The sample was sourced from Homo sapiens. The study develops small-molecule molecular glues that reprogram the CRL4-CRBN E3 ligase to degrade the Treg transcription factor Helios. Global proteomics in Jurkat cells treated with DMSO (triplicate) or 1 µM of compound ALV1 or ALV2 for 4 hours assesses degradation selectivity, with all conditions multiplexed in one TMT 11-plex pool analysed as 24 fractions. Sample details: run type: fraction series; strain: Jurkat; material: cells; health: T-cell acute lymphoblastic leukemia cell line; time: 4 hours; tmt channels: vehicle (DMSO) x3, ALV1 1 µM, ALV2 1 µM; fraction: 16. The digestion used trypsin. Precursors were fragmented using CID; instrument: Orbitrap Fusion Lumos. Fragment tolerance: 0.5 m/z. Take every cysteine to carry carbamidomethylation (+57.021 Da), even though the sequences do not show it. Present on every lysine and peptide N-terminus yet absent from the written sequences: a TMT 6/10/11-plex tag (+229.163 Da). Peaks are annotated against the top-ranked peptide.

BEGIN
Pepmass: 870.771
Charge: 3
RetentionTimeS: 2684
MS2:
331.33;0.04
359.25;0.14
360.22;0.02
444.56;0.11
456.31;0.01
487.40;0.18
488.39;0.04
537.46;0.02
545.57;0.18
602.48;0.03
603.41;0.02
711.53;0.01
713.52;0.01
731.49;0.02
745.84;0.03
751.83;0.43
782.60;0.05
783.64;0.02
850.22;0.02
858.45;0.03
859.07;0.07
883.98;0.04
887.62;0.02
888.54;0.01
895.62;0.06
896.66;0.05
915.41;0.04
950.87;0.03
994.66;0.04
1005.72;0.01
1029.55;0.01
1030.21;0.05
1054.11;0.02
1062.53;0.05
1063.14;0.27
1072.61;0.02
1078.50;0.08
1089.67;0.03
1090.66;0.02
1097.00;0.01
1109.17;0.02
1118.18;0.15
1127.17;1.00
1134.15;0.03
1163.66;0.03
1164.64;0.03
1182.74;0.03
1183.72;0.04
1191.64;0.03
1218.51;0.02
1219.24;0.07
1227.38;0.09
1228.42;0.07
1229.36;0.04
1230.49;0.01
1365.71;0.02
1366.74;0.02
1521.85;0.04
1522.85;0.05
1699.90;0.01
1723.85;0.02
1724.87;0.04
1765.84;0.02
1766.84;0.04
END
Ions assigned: 487.40 is y5, 602.48 is y6, 731.49 is y7, 444.56 is y8^2, 1089.67 is y10, 545.57 is y10^2, 858.45 is y17^2, 915.41 is y18^2, 950.87 is y19^2, 1078.50 is y22^2, 751.83 is y23^3, 359.25 is b1, 456.31 is b2, 782.60 is b6, 895.62 is b7, 1521.85 is b14, 1723.85 is b16, 1062.53 is b19^2, 331.33 is a1, 360.22 is b1 iso1, 488.39 is y5 iso1, 783.64 is b6 iso1, 896.66 is b7 iso1, 1090.66 is y10 iso1
Proposed sequence: EPPASALPGSQAADSDREDAAVAR
Confidence: high
Backbone bonds with an ion: 10 of 23 | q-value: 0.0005 | From protein: snRNA-activating protein complex subunit 3 (SNAPC3, Q92966) | Location: 65-88 | Organism: Homo sapiens